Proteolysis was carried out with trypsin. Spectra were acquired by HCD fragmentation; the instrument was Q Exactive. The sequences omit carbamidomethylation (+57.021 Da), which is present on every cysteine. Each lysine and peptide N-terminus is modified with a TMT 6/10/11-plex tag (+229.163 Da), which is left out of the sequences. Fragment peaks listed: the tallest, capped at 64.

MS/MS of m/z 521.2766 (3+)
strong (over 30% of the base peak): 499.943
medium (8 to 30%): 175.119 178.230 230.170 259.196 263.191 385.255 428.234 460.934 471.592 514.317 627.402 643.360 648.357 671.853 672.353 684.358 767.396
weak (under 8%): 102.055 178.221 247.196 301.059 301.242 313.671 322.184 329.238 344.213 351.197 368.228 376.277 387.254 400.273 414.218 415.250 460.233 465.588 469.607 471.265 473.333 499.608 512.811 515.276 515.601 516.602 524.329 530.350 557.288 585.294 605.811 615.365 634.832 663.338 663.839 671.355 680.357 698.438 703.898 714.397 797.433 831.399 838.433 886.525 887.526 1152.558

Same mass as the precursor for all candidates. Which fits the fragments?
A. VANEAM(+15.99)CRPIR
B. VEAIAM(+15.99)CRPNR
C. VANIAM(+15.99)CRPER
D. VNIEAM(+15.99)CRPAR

The answer is A, VANEAM(+15.99)CRPIR.

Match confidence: 0.99
Marked peaks:
imm E	102.055
y1	175.119
cleaved tag	230.170
a1	301.242
b1	329.238
y5^2	351.197
y3-NH3	368.228
y3	385.255
b2	400.273
y7-CH4SO^2	428.234
y7^2	460.233
parent-CH4SO^3	499.943
b3	514.317
parent-H2O^3	515.276
parent-NH3^3	515.601
y4-NH3	524.329
a4	615.365
b4	643.360
y5-NH3	684.358
b5	714.397
b6-CH4SO	797.433
y6-NH3	831.399